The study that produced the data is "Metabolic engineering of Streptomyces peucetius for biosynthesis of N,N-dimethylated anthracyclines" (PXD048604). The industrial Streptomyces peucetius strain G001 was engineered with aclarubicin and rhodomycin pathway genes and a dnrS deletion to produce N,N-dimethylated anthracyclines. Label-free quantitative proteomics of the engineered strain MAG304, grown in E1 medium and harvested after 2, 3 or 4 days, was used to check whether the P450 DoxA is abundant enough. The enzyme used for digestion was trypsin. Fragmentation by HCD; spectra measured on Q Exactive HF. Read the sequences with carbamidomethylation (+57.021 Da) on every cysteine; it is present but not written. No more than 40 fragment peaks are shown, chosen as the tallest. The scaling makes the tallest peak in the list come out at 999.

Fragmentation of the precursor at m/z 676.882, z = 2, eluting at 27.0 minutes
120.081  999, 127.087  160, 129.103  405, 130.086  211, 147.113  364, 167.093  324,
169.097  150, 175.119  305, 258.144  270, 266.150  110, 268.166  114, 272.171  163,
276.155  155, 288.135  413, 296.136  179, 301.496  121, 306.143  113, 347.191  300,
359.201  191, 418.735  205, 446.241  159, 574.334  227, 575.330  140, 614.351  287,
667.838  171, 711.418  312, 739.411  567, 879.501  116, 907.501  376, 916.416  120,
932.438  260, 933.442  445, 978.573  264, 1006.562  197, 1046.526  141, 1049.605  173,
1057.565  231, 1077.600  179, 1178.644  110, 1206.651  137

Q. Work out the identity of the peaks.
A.
147.113 → y1 +K
276.155 → y2 +E
347.191 → y3 +A
614.351 → y6 +PAV
739.411 → b7
418.735 → b8++ +P
907.501 → b9 +A
1006.562 → b10 +V
1077.600 → b11 +A
1206.651 → b12 +E
129.103 → y1-H2O
130.086 → y1-NH3
258.144 → y2-H2O
711.418 → a7
879.501 → a9
978.573 → a10
1049.605 → a11
268.166 → internal VPA

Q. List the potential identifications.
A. LRESGPVPAVAEK
Estimated probability: 99%

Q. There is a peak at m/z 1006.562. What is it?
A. m/z 1006.562 is identified as b10, representing the first 10 residues (LRESGPVPAV), charge 1+.